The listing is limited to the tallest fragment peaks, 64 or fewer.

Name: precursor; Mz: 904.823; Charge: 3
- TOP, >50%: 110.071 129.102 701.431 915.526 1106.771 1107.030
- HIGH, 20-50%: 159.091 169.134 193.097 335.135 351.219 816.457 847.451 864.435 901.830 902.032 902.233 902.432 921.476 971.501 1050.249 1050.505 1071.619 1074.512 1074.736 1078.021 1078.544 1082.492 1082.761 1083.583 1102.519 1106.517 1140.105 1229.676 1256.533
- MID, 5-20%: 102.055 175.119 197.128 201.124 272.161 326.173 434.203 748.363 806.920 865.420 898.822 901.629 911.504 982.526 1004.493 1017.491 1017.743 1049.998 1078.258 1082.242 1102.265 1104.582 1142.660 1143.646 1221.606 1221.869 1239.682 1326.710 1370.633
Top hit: IASLTATLTLDGGTASGVTASGHQILTR (confidence 90%)
Formula: C115H198N34O41
Matched intensity: 16%
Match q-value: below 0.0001
Source protein: PEP-CTERM sorting domain-containing protein (Amuc_1333, B2UKN4)
Location: 172-199
Species: Akkermansia muciniphila
Measured neutral mass: 2711.447 Da
Stretches of unproven order: I1-S3, L4-L8, T9-L10, G12-A15, G17-V18, T19-A20, S21-T27
Peaks accounted for:
175.119 y(1)+
911.504 y(8)+
1083.583 y(10)+
1239.682 y(12)+
1326.710 y(13)+
806.920 y(17)++
864.435 y(18)++
971.501 y(20)++
272.161 b(3)+
898.822 parent-H2O+++
110.071 imm. H

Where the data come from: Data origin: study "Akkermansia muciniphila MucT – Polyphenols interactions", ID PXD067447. Species of origin: Akkermansia muciniphila ATCC BAA-835. Sample conditions: strain: MucT (ATCC BAA-835); material: cells; medium: basal medium; treatment: vehicle control; time: 21 h. Proteins were subjected to digestion with trypsin. Instrument = Orbitrap Exploris 480; fragmentation = HCD.